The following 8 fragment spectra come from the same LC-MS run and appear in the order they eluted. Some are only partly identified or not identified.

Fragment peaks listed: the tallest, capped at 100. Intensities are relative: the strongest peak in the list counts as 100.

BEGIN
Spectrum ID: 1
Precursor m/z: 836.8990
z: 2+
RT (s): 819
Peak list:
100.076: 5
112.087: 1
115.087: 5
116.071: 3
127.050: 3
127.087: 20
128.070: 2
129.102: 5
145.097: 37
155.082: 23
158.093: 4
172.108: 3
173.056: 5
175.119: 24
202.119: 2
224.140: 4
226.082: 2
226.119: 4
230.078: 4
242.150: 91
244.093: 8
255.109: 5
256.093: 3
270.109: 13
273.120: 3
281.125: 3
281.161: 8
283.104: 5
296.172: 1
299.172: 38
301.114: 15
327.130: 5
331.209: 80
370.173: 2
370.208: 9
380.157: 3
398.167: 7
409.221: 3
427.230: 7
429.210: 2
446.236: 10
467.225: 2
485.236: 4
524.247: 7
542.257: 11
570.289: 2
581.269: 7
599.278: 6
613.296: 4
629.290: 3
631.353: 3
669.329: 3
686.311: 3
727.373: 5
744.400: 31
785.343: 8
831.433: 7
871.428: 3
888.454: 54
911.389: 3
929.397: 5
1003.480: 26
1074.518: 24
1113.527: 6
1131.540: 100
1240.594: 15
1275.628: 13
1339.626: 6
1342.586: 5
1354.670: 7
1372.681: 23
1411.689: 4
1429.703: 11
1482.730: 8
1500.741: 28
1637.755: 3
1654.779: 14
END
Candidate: no reliable match
Observed mass: 1671.783 Da

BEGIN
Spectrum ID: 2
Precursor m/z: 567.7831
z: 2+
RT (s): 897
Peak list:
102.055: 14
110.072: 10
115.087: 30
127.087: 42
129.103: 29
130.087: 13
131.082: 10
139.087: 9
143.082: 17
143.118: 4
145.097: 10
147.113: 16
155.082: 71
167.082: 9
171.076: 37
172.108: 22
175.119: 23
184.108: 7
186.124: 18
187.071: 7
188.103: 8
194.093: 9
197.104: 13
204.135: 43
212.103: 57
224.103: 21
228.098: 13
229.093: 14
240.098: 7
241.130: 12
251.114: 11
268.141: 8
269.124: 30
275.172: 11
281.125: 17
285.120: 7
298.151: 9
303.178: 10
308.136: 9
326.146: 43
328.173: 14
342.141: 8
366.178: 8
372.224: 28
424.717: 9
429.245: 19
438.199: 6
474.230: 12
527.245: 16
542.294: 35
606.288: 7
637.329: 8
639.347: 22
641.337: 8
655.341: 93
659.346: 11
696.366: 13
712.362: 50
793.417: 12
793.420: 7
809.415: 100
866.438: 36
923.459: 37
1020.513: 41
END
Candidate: GGPGGPGP[+15.9949]P[+15.9949]GPAGK [tentative] / GGPGGP[+15.9949]GPP[+15.9949]GPAGK [doubtful]
Localization is not certain.
Observed mass: 1133.552 Da
Peak assignments, taking the likeliest candidate: 127.087 int(GP-CO) | 129.103 y1-H2O | 130.087 y1-NH3 | 143.082 int(GP[+15.9949]-CO) | 147.113 y1 | 155.082 int(GP) | 171.076 int(GP[+15.9949]) | 184.108 a3 | 186.124 y2-H2O | 194.093 b3-H2O | 204.135 y2 | 212.103 b3 | 241.130 a4 | 251.114 b4-H2O | 269.124 b4 | 275.172 y3 | 298.151 a5 | 308.136 b5-H2O | 326.146 b5 | 328.173 y7^2+ | 366.178 int(PGGPG) | 372.224 y4 | 429.245 y5 | 438.199 int(PGP[+15.9949]P[+15.9949]G) | 542.294 y6 | 655.341 y7 | 712.362 y8 | 809.415 y9 | 866.438 y10 | 923.459 y11 | 1020.513 y12

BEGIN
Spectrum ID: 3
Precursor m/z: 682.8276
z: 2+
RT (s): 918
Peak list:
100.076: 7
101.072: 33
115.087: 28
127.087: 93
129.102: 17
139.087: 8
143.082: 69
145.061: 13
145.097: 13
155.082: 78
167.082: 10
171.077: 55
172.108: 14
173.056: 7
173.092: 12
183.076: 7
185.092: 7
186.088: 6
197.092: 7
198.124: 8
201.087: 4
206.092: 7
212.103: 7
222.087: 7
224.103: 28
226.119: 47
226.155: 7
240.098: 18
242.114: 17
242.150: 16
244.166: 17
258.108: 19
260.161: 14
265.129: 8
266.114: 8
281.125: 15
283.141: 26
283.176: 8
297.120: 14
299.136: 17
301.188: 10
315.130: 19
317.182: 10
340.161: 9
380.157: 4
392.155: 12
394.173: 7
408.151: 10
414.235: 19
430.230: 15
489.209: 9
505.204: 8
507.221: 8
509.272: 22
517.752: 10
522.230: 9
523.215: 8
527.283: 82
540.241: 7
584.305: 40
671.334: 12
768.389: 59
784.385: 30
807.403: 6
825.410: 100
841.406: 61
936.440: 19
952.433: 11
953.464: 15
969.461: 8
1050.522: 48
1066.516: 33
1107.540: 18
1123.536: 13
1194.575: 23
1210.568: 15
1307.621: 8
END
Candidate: GP[+15.9949]SGPQGPSGP[+15.9949]P[+15.9949]GPK [doubtful] / GPSGP[+15.9949]QGPSGP[+15.9949]P[+15.9949]GPK [doubtful] / GP[+15.9949]SGPQGPSGPP[+15.9949]GP[+15.9949]K [doubtful] / GPSGP[+15.9949]QGPSGPP[+15.9949]GP[+15.9949]K [doubtful]
Localization is not certain.
Observed mass: 1363.641 Da
Peak assignments, taking the likeliest candidate: 101.072 Imm-Q | 127.087 int(GP-CO) | 129.102 y1-H2O | 143.082 a2 | 145.061 int(SG) | 155.082 int(GP) | 167.082 int(PS-H2O) | 171.077 b2 | 173.092 int(P[+15.9949]S-CO) | 183.076 int(P[+15.9949]S-H2O) | 185.092 int(PS) | 186.088 int(QG) | 198.124 int(PQ-CO) | 201.087 int(P[+15.9949]S) | 224.103 int(SGP-H2O) | 226.119 int(PQ) | 226.155 y2-H2O | 240.098 b3-H2O | 242.114 int(SGP) | 244.166 y2 | 258.108 b3 | 283.141 int(GPQ) | 283.176 y3-H2O | 297.120 b4-H2O | 299.136 int(GPSG) | 301.188 y3 | 315.130 b4 | 340.161 int(GPQG) | 394.173 b5-H2O | 414.235 y4 | 522.230 b6-H2O | 523.215 b6-NH3 | 527.283 y5 | 540.241 b6 | 584.305 y6 | 671.334 y7 | 768.389 y8 | 807.403 y9-H2O | 825.410 y9 | 936.440 y10-NH3 | 953.464 y10 | 1050.522 y11 | 1107.540 y12 | 1194.575 y13 | 1307.621 y14

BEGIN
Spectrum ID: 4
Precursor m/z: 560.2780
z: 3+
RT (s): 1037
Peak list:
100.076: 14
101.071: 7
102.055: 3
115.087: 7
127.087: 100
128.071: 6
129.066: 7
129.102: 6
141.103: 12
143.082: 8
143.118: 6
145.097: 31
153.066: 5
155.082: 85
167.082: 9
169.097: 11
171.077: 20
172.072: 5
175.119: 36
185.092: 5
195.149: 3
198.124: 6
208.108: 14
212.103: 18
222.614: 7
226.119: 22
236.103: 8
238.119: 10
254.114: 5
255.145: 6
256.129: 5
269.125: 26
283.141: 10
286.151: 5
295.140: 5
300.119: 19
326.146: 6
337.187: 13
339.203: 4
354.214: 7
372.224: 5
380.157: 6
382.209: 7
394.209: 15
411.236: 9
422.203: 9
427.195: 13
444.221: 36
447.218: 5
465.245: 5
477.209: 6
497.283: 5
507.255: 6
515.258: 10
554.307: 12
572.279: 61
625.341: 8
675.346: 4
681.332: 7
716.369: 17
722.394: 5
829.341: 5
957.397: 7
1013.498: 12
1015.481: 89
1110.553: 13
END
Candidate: no reliable match
Observed mass: 1677.812 Da

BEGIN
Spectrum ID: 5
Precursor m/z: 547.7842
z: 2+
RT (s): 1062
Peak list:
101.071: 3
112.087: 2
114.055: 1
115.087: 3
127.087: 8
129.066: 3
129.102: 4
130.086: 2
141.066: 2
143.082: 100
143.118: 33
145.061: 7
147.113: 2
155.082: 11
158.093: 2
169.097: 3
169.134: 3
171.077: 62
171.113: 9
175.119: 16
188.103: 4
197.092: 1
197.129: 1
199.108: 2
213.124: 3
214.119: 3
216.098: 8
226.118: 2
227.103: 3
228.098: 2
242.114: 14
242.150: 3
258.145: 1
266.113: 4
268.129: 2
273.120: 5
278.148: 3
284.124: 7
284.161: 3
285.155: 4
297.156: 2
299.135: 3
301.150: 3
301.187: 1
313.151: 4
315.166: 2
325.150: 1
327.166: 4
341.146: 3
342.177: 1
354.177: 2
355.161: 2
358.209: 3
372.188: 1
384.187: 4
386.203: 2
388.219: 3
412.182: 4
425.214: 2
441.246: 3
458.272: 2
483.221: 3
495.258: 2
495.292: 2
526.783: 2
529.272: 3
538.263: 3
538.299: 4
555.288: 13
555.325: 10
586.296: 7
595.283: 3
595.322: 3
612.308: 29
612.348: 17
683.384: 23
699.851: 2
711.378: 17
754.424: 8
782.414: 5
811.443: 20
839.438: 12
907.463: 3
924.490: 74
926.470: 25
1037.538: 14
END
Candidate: GP[+15.9949]P[+15.9949]GAAGPP[+15.9949]GLR [leaning]
Observed mass: 1093.554 Da
Peak assignments: 101.071 int(GA-CO) | 112.087 Imm-R-NH3 | 127.087 int(GP-CO) | 129.066 int(GA) | 143.082 a2 | 143.118 int(GL-CO) | 155.082 int(GP) | 158.093 y1-NH3 | 171.077 b2 | 171.113 int(GL) | 175.119 y1 | 199.108 int(P[+15.9949]P[+15.9949]-CO) | 226.118 int(AGP) | 227.103 int(P[+15.9949]P[+15.9949]) | 242.114 int(P[+15.9949]GA) | 266.113 b3-H2O | 268.129 int(GPP[+15.9949]) | 284.124 b3 | 284.161 int(P[+15.9949]GL) | 297.156 int(AAGP) | 313.151 a4 | 325.150 int(GPP[+15.9949]G) | 341.146 b4 | 355.161 int(P[+15.9949]P[+15.9949]GA) | 384.187 a5 | 412.182 b5 | 441.246 y4-NH3 | 458.272 y4 | 483.221 b6 | 538.299 y5-NH3 | 555.325 y5 | 595.322 y6-NH3 | 612.348 y6 | 683.384 y7 | 754.424 y8 | 811.443 y9 | 907.463 y10-NH3 | 924.490 y10 | 1037.538 y11

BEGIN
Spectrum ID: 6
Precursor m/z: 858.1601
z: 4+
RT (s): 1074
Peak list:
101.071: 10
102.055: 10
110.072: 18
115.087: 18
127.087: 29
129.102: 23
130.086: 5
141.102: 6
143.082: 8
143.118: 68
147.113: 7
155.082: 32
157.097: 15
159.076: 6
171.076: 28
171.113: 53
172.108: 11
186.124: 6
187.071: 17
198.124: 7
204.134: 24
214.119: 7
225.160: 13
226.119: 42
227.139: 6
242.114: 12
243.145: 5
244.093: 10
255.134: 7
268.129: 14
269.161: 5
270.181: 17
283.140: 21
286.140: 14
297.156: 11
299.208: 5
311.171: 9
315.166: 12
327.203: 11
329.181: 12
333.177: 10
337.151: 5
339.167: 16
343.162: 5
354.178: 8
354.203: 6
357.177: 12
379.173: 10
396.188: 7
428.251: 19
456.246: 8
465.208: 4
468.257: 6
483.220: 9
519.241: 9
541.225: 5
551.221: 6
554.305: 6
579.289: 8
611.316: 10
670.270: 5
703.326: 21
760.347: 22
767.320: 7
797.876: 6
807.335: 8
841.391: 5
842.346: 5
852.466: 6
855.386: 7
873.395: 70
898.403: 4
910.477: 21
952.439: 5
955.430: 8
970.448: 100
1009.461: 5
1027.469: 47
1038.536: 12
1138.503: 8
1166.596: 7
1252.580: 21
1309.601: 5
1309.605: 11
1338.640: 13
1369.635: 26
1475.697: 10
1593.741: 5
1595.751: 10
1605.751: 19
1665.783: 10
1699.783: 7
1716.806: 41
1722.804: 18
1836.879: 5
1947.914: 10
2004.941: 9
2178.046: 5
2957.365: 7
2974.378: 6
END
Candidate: GLVGEP[+15.9949]GPAGSKGESGNKGEPGAAGPQGPP[+15.9949]GPSGEEGK [doubtful] / GLVGEPGPAGSKGESGNKGEP[+15.9949]GAAGPQGPP[+15.9949]GPSGEEGK [doubtful]
Localization is not certain.
Observed mass: 3428.611 Da
Peak assignments, taking the likeliest candidate: 101.071 Imm-Q | 102.055 Imm-E | 115.087 int(AA-CO) | 127.087 int(GP-CO) | 129.102 y1-H2O | 130.086 y1-NH3 | 143.082 int(AA) | 143.118 a2 | 147.113 y1 | 155.082 int(GP) | 157.097 int(VG) | 159.076 int(GE-CO) | 171.076 int(P[+15.9949]G) | 171.113 b2 | 186.124 y2-H2O | 187.071 int(GE) | 198.124 int(PQ-CO) | 204.134 y2 | 226.119 int(PQ) | 242.114 int(GPS) | 243.145 int(NK) | 268.129 int(P[+15.9949]GP) | 270.181 b3 | 283.140 int(GPQ) | 286.140 int(VGE) | 297.156 int(PGAA) | 299.208 a4 | 315.166 y3-H2O | 327.203 b4 | 333.177 y3 | 339.167 int(P[+15.9949]GPA) | 343.162 y7-H2O^2+ | 354.178 int(AGPQ) | 396.188 int(QGPP[+15.9949]) | 428.251 a5 | 456.246 b5 | 483.220 int(P[+15.9949]GPAGS) | 519.241 y5 | 541.225 int(P[+15.9949]GPSGE) | 703.326 y7 | 760.347 y8 | 855.386 y9-H2O | 873.395 y9 | 952.439 y10-H2O | 970.448 y10 | 1009.461 y11-H2O | 1027.469 y11 | 1138.503 y12-NH3 | 1309.601 y14 | 1309.605 y29-H2O^2+ | 1475.697 b34-H2O^2+ | 1605.751 y18 | 2178.046 b25 | 2957.365 y33-NH3 | 2974.378 y33

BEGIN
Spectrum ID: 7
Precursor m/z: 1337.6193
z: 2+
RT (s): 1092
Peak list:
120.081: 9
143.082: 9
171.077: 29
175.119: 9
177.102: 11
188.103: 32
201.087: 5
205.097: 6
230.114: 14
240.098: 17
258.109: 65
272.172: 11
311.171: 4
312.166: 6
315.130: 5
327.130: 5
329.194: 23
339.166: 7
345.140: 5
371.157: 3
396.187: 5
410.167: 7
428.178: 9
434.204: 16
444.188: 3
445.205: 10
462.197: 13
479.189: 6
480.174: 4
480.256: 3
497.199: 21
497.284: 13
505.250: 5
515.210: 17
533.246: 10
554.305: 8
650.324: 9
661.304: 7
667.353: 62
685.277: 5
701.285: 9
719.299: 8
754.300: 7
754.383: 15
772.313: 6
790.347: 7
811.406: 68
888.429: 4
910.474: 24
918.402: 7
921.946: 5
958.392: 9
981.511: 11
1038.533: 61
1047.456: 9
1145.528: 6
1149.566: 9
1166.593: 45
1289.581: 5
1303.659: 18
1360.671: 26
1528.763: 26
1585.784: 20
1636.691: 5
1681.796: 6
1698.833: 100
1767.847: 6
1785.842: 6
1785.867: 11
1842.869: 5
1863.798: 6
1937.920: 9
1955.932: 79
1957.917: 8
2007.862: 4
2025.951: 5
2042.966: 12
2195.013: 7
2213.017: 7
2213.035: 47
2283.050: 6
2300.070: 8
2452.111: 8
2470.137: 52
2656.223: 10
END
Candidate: GFP[+15.9949]GSP[+15.9949]GSP[+15.9949]GSP[+15.9949]GPAGHQGAVGSP[+15.9949]GPAGPR [leaning]
Observed mass: 2673.224 Da
Peak assignments: 120.081 Imm-F | 143.082 int(P[+15.9949]G-CO) | 171.077 int(P[+15.9949]G) | 175.119 y1 | 177.102 a2 | 201.087 int(SP[+15.9949]) | 205.097 b2 | 240.098 int(P[+15.9949]GS-H2O) | 258.109 int(P[+15.9949]GS) | 272.172 y2 | 312.166 y3-NH3 | 315.130 int(GSP[+15.9949]G) | 329.194 y3 | 339.166 int(P[+15.9949]GPA) | 345.140 int(SP[+15.9949]GS) | 371.157 int(P[+15.9949]GSP[+15.9949]) | 396.187 int(P[+15.9949]GPAG) | 428.178 int(P[+15.9949]GSP[+15.9949]G) | 434.204 a5 | 444.188 b5-H2O | 462.197 b5 | 480.256 y5-NH3 | 497.284 y5 | 515.210 int(P[+15.9949]GSP[+15.9949]GS) | 533.246 int(P[+15.9949]GPAGH) | 554.305 y6 | 650.324 y7-NH3 | 667.353 y7 | 701.285 b8-H2O | 719.299 b8 | 754.383 y8 | 811.406 y9 | 910.474 y10 | 921.946 y21^2+ | 958.392 b11-H2O | 981.511 y11 | 1038.533 y12 | 1149.566 y13-NH3 | 1166.593 y13 | 1303.659 y14 | 1360.671 y15 | 1528.763 y17 | 1585.784 y18 | 1636.691 b18 | 1681.796 y19-NH3 | 1698.833 y19 | 1767.847 y20-H2O | 1785.867 y20 | 1842.869 y21 | 1937.920 y22-H2O | 1955.932 y22 | 2025.951 y23-NH3 | 2042.966 y23 | 2195.013 y25-H2O | 2213.035 y25 | 2283.050 y26-NH3 | 2300.070 y26 | 2452.111 y28-H2O | 2470.137 y28

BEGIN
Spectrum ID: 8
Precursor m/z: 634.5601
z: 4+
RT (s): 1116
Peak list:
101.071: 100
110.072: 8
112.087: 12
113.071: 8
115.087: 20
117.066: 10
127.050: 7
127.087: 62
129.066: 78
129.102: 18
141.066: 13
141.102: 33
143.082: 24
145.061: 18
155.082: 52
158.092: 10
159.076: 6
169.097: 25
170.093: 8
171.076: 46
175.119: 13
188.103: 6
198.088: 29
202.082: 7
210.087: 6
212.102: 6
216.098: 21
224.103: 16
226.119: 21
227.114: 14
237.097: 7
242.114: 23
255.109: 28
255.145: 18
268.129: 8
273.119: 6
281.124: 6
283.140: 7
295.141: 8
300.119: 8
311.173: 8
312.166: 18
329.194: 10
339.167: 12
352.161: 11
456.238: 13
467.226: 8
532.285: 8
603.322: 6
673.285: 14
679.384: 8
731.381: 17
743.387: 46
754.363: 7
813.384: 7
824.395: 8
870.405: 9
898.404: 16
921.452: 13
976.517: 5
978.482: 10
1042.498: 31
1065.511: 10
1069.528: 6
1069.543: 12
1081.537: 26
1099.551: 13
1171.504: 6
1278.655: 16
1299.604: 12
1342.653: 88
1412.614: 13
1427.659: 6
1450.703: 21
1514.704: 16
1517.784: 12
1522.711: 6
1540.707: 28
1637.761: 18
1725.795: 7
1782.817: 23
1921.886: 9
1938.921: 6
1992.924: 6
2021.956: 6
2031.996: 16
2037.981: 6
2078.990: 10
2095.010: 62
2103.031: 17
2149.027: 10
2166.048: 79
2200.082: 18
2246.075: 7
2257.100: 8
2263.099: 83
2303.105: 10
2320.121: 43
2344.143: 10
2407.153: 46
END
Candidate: GASGPAGVRGPNGDSGRP[+15.9949]GEP[+15.9949]GLMGPR [tentative]
Observed mass: 2534.211 Da
Peak assignments: 101.071 a2 | 112.087 Imm-R-NH3 | 117.066 int(SG-CO) | 127.050 int(SG-H2O) | 127.087 int(GP-CO) | 129.066 b2 | 141.066 int(AS-H2O) | 141.102 int(PA-CO) | 143.082 int(P[+15.9949]G-CO) | 145.061 int(SG) | 155.082 int(GP) | 158.092 y1-NH3 | 159.076 int(AS) | 169.097 int(PA) | 171.076 int(P[+15.9949]G) | 175.119 y1 | 188.103 a3 | 198.088 b3-H2O | 212.102 int(PN) | 216.098 b3 | 224.103 int(SGP-H2O) | 226.119 int(GPA) | 242.114 int(SGP) | 255.109 b4-H2O | 255.145 y2-NH3 | 273.119 b4 | 283.140 int(GPAG) | 300.119 int(P[+15.9949]GE) | 312.166 y3-NH3 | 329.194 y3 | 352.161 b5-H2O | 743.387 y7 | 1042.498 y10 | 1342.653 y13 | 1514.704 y15 | 1725.795 y17 | 1782.817 y18 | 1921.886 y19-NH3 | 1938.921 y19 | 2037.981 y20 | 2095.010 y21 | 2149.027 y22-NH3 | 2166.048 y22 | 2263.099 y23 | 2303.105 y24-NH3 | 2320.121 y24 | 2407.153 y25

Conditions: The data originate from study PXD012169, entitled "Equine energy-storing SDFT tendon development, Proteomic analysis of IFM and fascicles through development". Organism: Equus caballus. The digest was prepared with trypsin. Instrument for these spectra: Q Exactive.